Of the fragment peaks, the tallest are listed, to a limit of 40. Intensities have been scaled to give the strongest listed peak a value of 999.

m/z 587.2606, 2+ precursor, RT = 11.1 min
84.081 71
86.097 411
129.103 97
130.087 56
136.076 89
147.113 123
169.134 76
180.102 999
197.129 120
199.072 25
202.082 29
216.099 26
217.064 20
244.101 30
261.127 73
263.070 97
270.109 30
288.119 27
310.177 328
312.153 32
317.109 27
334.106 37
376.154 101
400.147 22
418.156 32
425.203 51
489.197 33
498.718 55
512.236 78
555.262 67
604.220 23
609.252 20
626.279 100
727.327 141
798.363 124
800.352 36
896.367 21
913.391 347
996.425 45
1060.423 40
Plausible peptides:
  LM(ox)DATNSDYK [99%]
Modified residues: oxidation on M2
Calculated monoisotopic mass: 1172.5020 Da
Mass error: +4.0 ppm
Matched intensity: 68%
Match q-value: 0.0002
Protein match: Larval serum protein 2 (Lsp2, Q24388)
Residues: 588-597
Order not shown by the fragments: none
Labelled peaks:
84.081 71 imm(K-NH3)
86.097 411 imm(L/I)
129.103 97 y1-H2O
130.087 56 y1-NH3
136.076 89 imm(Y)
147.113 123 y1
169.134 76 ?
180.102 999 ?
197.129 120 b2-CH4SO
199.072 25 ?
202.082 29 internal NS
216.099 26 internal TN
217.064 20 ?
244.101 30 ?
261.127 73 b2
263.070 97 internal M(ox)D
270.109 30 internal DAT-H2O
288.119 27 internal DAT
310.177 328 y2
312.153 32 b3-CH4SO
317.109 27 internal NSD
334.106 37 internal M(ox)DA
376.154 101 b3
400.147 22 ?
418.156 32 internal TNSD
425.203 51 y3
489.197 33 ?
498.718 55 ?
512.236 78 y4
555.262 67 precursor-CH4SO++
604.220 23 ?
609.252 20 y5-NH3
626.279 100 y5
727.327 141 y6
798.363 124 y7
800.352 36 ?
896.367 21 y8-NH3
913.391 347 y8
996.425 45 y9-CH4SO
1060.423 40 y9

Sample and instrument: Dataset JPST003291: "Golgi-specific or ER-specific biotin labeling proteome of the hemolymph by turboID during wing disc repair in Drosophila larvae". This sample is of Drosophila melanogaster origin. Proteolytic enzyme: trypsin. The measurements used Q Exactive as the mass spectrometer and HCD for fragmentation.